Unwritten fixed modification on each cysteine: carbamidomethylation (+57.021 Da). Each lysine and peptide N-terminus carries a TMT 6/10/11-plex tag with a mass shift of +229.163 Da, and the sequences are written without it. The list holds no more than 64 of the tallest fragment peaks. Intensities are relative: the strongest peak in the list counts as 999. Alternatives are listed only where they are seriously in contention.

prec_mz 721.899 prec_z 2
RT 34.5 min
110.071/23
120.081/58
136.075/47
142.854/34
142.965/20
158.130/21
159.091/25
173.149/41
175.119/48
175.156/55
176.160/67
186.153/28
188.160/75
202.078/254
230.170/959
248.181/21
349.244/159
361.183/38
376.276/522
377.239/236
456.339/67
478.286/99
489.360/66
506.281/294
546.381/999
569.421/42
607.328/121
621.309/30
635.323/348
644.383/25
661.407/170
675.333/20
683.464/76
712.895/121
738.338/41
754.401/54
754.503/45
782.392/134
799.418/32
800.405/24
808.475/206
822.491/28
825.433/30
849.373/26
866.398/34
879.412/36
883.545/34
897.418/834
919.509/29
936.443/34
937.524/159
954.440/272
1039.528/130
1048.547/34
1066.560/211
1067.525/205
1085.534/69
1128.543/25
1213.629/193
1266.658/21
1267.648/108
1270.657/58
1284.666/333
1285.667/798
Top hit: FEEFDGIK (high)
Mods: only the fixed ones
Molecular formula: C62[13C]8H105N11[15N]2O19
Intensity explained: 69%
Observed mass: 1441.783 Da
Order taken from the database: none
Fragment assignments:
y3 546.381
cleaved tag 230.170
b5 897.418
y1 376.276
b3 635.323
b2 506.281
b6 954.440
b1 377.239
y7 1066.560
y5 808.475
b7 1067.525
y4 661.407
a1 349.244
y6 937.524
b4 782.392
a7 1039.528
parent-18(2+) 712.895
a3 607.328
a2 478.286
y2 489.360
Imm-F 120.081
a4 754.401
b5-18 879.412
y7-18 1048.547
y6-18 919.509
y4-17 644.383

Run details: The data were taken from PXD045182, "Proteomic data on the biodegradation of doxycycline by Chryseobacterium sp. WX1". Derived from Chryseobacterium sp. P567. Sample details: strain: WX1; material: cells; time: 24 h; medium: doxycycline degradation medium. The proteins were cleaved with trypsin. Instrument: Orbitrap Exploris 480, HCD.